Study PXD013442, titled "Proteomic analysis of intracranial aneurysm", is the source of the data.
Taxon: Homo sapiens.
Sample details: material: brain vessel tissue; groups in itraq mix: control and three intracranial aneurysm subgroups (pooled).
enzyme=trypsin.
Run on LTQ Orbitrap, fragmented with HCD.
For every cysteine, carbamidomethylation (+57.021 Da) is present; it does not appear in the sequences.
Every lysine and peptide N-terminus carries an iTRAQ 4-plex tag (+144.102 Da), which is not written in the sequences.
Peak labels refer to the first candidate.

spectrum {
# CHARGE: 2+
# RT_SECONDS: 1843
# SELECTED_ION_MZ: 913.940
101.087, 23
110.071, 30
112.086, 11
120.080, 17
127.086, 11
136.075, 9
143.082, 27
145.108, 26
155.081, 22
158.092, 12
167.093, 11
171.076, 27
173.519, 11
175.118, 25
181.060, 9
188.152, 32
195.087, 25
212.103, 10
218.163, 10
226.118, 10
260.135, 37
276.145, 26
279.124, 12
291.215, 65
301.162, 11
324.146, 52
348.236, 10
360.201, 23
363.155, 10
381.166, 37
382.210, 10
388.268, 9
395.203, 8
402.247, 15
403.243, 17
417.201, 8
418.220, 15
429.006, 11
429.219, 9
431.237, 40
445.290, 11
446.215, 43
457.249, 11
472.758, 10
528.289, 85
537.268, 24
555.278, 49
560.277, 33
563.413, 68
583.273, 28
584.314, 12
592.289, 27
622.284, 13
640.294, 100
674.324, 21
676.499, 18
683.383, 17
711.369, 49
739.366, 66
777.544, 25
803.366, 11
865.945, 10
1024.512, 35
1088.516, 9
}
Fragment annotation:
175.118  y1
592.289  y6
1088.516  y11
260.135  b1
446.215  b2
583.273  b3
640.294  b4
739.366  b5
158.092  y1-NH3
457.249  y5-CH4SO
528.289  y6-CH4SO
1024.512  y11-CH4SO
622.284  b4-H2O
418.220  a2
555.278  a3
711.369  a5
381.166  int(WHG)
382.210  int(VPGQ)
110.071  immonium H
112.086  immonium R-NH3
145.108  whole tag
Best candidate: DWHGVPGQVDAAM[+15.9949]AGR
Confidence: 0.90
Next best: none in contention
Cleavages seen: 7 of 15; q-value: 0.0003; Protein's organism: Homo sapiens; Order not fixed by the main ion series: P6-D10, A11-G15